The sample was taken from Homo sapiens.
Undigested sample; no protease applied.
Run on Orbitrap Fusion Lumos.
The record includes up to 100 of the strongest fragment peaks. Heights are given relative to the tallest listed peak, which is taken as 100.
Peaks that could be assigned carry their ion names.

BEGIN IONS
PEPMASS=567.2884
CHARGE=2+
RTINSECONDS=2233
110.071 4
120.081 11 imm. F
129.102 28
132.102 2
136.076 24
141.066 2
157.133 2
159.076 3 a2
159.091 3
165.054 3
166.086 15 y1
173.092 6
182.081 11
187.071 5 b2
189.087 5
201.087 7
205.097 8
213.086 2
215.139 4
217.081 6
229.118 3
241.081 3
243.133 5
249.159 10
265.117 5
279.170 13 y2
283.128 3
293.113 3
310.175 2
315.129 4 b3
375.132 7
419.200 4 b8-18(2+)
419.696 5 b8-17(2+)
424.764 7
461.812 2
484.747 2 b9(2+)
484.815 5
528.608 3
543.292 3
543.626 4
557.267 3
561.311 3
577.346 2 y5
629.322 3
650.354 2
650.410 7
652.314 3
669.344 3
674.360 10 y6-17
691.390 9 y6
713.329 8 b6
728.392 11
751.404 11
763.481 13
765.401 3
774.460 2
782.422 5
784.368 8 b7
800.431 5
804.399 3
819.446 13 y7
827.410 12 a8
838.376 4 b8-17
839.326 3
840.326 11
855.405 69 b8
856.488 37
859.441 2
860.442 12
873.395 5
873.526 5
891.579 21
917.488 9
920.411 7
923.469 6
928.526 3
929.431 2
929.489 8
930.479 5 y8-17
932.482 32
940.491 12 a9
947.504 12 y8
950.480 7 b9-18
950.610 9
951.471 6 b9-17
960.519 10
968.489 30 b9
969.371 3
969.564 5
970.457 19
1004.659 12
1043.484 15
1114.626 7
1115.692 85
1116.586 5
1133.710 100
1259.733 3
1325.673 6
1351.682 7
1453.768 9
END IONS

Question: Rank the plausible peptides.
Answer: GEQQNRAALF
Confidence: 0.99

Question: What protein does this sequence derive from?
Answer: Phosphorylase b kinase gamma catalytic chain, liver/testis isoform (PHKG2, P15735), residues 365 to 374.

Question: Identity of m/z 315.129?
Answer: That peak, m/z 315.129, is b3: the first 3 residues (GEQ), charge 1+.

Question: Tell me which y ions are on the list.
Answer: y1, y2, y5, y6, y7 and y8.